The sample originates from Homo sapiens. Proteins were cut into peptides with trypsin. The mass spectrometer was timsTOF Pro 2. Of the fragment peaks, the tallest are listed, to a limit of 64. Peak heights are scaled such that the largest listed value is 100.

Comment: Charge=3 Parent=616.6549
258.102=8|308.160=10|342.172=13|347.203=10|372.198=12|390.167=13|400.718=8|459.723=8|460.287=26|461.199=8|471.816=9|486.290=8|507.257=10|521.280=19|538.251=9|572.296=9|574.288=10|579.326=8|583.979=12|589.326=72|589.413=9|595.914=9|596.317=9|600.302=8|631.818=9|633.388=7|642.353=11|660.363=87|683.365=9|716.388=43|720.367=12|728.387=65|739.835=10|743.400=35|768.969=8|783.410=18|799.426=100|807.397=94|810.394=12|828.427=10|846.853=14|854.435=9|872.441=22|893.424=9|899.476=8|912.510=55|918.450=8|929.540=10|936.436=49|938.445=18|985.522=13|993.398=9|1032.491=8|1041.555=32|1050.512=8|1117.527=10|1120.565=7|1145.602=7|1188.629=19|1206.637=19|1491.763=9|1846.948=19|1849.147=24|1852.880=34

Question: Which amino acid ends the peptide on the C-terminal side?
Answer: It is arginine (R).

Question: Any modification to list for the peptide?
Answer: Yes. The peptide carries the following: oxidation on M10.

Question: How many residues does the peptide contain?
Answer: Peptide length = 16 residues.

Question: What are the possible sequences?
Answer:
1. KTQEQLALEM(ox)AELTAR 0.99

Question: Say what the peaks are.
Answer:
b7	799.426
y7	807.397
y6	660.363
y5	589.326
b6	728.387
b8	912.510
y8	936.436
y7-64	743.400
b9	1041.555
y4	460.287
y8-64	872.441
b9^2	521.280
int(LEM(ox))	390.167
y9-64	985.522
y6-18	642.353
b15-18^2	828.427
b5^2	308.160
y3	347.203
y5-17	572.296
y9-17	1032.491
y8-18^2	459.723
y10	1120.565

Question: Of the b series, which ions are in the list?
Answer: b5, b6, b7, b8 and b9.

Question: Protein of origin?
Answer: Moesin (MSN, P26038), residues 412 to 427.

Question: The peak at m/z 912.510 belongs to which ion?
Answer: It is b8 at m/z 912.510: the first 8 residues (KTQEQLAL), charge 1+.